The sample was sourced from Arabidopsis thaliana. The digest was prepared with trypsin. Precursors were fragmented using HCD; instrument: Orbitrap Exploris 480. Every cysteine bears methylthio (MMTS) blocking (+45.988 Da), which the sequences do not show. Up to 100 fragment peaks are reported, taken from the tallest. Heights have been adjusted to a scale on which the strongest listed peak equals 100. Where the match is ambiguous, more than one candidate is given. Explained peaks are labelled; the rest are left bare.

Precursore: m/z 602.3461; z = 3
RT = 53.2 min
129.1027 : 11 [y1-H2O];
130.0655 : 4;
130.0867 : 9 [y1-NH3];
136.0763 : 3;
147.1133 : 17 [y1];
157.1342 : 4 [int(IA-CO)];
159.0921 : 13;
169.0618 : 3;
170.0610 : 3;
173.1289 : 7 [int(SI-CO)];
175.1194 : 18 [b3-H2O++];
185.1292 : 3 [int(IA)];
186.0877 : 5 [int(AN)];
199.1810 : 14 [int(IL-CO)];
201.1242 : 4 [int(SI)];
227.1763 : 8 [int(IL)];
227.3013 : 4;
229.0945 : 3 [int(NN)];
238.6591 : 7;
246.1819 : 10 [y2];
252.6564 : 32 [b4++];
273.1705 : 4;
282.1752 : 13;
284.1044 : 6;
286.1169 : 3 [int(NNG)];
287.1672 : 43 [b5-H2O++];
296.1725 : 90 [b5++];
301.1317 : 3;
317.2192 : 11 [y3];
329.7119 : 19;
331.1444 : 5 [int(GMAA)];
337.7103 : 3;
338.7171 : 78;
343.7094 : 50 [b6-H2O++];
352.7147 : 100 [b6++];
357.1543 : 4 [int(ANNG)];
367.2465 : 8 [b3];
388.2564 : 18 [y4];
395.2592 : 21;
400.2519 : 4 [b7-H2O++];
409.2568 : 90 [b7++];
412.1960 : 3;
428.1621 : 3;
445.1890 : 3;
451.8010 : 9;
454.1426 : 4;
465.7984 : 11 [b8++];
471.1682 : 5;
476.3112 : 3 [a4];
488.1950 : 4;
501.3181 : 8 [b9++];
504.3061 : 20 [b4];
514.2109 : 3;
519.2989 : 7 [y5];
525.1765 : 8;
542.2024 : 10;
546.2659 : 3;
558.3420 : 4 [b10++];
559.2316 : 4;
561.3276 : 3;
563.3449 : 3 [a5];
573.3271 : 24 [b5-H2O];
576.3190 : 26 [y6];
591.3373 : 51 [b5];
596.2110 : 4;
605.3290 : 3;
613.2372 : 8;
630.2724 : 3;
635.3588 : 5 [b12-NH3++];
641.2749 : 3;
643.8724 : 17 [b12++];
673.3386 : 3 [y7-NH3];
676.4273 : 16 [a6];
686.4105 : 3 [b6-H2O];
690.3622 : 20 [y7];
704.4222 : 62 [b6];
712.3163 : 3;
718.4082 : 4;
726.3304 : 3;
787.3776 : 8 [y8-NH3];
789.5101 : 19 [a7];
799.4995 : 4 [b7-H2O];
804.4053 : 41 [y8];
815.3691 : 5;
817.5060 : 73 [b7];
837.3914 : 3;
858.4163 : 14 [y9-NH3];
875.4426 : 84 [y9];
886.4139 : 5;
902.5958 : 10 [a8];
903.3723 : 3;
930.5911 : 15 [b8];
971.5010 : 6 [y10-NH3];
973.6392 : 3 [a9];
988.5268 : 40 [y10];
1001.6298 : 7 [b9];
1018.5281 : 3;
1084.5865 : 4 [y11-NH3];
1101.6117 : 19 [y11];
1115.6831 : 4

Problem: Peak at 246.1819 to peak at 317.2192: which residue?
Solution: The residue mass of alanine (A) is 71.0371, which matches the gap of 71.0373.

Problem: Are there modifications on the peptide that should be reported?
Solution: The answer is no.

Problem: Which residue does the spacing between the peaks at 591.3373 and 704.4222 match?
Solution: The step is 113.0849; leucine or isoleucine (L/I) has residue mass 113.0841 and matches it.

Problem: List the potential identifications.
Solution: RPIHSILIANNGMAAVK
Conf.: very strong